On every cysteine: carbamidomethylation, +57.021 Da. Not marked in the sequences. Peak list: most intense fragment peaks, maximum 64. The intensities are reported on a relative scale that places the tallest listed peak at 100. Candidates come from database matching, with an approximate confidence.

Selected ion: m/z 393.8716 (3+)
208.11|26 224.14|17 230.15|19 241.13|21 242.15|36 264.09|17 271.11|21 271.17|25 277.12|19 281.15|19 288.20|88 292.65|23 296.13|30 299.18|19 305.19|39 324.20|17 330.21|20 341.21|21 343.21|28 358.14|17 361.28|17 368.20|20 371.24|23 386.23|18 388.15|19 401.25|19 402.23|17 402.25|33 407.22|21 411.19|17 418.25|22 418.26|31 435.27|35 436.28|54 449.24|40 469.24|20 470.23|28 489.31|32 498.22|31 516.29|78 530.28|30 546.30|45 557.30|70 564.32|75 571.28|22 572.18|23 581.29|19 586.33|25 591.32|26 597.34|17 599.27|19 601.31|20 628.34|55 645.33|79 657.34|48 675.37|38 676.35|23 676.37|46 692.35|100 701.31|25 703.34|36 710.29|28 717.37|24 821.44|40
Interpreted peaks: 271.17 = y2-NH3 | 288.20 = y2 | 418.25 = y3-NH3 | 435.27 = y3 | 469.24 = b4-H2O | 546.30 = y4-H2O | 564.32 = y4 | 599.27 = b5-NH3 | 821.44 = y6
Candidates, best first:
1. QTEKEEFLR | 98%
Calculated mass: 1178.5932 Da
Source protein: GTP pyrophosphokinase rsh (spoT, A0A0H3C9W6)
Location: 502-510
Neutral mass: 1178.593 Da
Order taken from the database: Q1-E3, K4-E5, L8-R9

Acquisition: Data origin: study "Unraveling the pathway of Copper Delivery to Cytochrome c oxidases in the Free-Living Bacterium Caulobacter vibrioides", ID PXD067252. Origin (species): Caulobacter vibrioides NA1000. The digestion used trypsin. Acquisition was done on timsTOF Pro.